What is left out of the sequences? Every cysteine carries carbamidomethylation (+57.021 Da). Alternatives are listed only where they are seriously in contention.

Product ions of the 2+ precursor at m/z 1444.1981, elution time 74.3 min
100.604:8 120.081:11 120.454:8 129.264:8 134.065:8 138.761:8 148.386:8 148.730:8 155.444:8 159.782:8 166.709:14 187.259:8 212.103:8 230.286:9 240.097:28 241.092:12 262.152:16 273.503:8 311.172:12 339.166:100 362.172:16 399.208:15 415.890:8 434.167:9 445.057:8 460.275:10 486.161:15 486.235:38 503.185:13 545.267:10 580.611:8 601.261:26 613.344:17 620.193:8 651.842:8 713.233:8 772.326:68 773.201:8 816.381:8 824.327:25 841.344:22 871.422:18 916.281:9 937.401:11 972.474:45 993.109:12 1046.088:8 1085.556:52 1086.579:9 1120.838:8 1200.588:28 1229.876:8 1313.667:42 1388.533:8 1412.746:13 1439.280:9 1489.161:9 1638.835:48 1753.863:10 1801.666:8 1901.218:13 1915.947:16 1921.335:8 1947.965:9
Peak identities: 120.081 (imm F) | 212.103 (a2) | 240.097 (b2) | 262.152 (y2) | 311.172 (a3) | 339.166 (b3) | 362.172 (internal-VFD) | 399.208 (y3) | 434.167 (internal-FDNG) | 486.235 (b4) | 601.261 (b5) | 613.344 (y5) | 772.326 (b7) | 841.344 (b8-18) | 871.422 (y7) | 972.474 (y8) | 1085.556 (y9) | 1200.588 (y10) | 1313.667 (y11) | 1412.746 (y12) | 1638.835 (y14) | 1915.947 (y16)
Peptide matches: {"[Gln->pyro-Glu]-QQVFDNGSIYNPEVLDITEETLHSR": "firm"}
Mass error: +5.0 ppm
Backbone bonds with an ion: 16 of 24
Source protein: Large ribosomal subunit protein uL10 (RPLP0, P05388)
Protein positions: 190-214
Protein's organism: Homo sapiens

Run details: Organism: Homo sapiens. The experiment used HCD for fragmentation.